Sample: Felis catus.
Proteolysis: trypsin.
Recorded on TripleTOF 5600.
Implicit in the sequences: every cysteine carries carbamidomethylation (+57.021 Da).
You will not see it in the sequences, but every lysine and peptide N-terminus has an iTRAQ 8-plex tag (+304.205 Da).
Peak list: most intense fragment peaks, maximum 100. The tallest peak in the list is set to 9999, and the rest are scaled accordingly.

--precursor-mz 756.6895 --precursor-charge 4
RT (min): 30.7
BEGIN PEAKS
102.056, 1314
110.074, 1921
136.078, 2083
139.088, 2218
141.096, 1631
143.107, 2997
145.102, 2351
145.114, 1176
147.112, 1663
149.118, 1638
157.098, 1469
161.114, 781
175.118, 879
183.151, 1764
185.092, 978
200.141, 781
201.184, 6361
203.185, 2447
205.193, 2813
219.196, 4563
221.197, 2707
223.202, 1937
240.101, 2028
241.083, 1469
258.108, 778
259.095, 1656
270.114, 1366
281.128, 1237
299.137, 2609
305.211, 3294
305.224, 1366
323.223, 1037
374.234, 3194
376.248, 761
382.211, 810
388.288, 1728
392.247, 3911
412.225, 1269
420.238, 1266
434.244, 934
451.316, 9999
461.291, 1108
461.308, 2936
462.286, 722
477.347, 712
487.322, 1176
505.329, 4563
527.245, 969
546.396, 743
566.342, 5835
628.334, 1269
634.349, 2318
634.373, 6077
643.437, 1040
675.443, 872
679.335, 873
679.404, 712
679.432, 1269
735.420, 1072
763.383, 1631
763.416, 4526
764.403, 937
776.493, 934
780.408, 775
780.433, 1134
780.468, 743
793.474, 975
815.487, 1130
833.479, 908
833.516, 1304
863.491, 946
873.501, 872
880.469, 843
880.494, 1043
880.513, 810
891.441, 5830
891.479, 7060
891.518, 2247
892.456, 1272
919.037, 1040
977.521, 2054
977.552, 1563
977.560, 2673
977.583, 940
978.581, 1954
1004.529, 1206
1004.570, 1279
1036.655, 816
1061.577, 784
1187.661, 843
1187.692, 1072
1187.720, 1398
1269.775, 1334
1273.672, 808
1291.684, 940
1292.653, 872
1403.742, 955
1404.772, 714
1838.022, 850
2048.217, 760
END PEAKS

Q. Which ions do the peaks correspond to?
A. 102.056: immonium E, 281.128: int PSN-H2O, 299.137: int PSN, 305.211: whole tag, 392.247: b1, 451.316: y1, 487.322: b2-H2O, 505.329: b2, 527.245: int PSNID, 566.342: y2, 634.373: b3, 679.432: y3, 735.420: a4, 763.416: b4, 793.474: y4, 863.491: y5-NH3, 880.513: y5, 891.479: b5, 919.037: b11++, 977.560: y6, 1004.570: b6, 1061.577: b7, 1187.692: y8, 1273.672: b9-H2O, 1291.684: b9, 1404.772: b10

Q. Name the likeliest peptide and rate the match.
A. SIEEQLGTEIKPIPSNIDK [firm]

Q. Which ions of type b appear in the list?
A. b1, b2, b3, b4, b5, b6, b7, b9, b10 and b11.

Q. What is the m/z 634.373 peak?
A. The annotation at m/z 634.373 is b3, which stands for the first 3 residues (SIE), charge 1+.

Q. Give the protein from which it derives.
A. RNA helicase (DDX6, A0ABI7XQP8), residues 448 to 466.

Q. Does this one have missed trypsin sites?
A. Zero.